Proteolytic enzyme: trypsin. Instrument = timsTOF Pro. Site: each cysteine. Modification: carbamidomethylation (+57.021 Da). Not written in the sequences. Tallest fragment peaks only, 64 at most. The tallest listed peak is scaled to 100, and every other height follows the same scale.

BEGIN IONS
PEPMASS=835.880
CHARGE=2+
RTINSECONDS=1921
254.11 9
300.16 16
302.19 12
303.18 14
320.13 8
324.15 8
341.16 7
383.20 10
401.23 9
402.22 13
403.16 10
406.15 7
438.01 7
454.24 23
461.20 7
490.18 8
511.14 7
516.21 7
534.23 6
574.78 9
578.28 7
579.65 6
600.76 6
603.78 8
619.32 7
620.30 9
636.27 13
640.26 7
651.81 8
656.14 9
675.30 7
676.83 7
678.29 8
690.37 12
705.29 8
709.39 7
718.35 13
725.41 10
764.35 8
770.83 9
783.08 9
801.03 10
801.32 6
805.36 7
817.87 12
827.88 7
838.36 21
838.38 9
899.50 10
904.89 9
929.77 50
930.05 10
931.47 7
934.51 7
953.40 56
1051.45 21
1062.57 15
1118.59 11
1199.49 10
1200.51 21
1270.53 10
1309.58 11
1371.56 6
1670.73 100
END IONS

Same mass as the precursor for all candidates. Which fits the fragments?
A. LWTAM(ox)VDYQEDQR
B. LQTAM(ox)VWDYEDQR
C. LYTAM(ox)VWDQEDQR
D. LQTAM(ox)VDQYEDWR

The answer is LWTAM(ox)VDYQEDQR, option A.

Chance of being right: 0.99
Annotated peaks: y2 +QR 303.18, y5 +QED 675.30, y6 +Y 838.38, y7 +D 953.40, y9 +M(ox)V 1199.49, y10 +A 1270.53, y11 +T 1371.56, b3 +LWT 401.23, b6 +AM(ox)V 718.35, y12-NH3²⁺ 770.83, b3-H2O 383.20, b4-H2O 454.24, a6 690.37, internal-TAM(ox) 320.13